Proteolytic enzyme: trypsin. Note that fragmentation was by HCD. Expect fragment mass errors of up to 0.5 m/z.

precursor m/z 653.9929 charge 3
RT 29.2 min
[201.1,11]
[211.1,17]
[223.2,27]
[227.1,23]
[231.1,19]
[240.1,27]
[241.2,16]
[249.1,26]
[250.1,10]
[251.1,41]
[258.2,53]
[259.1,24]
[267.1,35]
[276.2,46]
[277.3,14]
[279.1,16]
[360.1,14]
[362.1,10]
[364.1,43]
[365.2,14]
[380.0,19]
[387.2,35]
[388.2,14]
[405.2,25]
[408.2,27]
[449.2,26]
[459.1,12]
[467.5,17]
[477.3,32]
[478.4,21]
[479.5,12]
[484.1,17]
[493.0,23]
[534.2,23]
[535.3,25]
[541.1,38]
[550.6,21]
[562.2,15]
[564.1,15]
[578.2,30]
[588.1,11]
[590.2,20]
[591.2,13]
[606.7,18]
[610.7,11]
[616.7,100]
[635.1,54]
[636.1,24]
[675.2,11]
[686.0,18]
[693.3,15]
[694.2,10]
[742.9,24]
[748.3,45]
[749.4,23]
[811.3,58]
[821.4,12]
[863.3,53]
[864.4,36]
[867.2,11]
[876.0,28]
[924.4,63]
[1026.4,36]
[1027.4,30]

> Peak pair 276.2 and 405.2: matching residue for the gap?
With a residue mass of 129.0, glutamate (E) matches the gap of 129.0.

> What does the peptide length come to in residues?
16 residues in total.

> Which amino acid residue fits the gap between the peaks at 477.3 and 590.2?
The distance between the peaks is 112.9, which fits the residue mass of leucine or isoleucine (L/I), 113.1.

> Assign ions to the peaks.
y2 +EK 276.2; y3 +E 405.2; y4 +E 534.2; y5 +T 635.1; y6 +L 748.3; y7 +D 863.3; y8 +Y 1026.4; y11++ +SEK 686.0; y13++ +HL 811.3; y13+++ 541.1; y15+++ +PE 616.7; b2 +LP 211.1; b4 +EH 477.3; b5 +L 590.2; b10++ 606.7; y5 M+1 636.1; y6 M+1 749.4; y7 M+1 864.4

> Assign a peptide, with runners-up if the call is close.
LPEHLSEKYDLTEEEK
Probability: 0.99
Could also be: none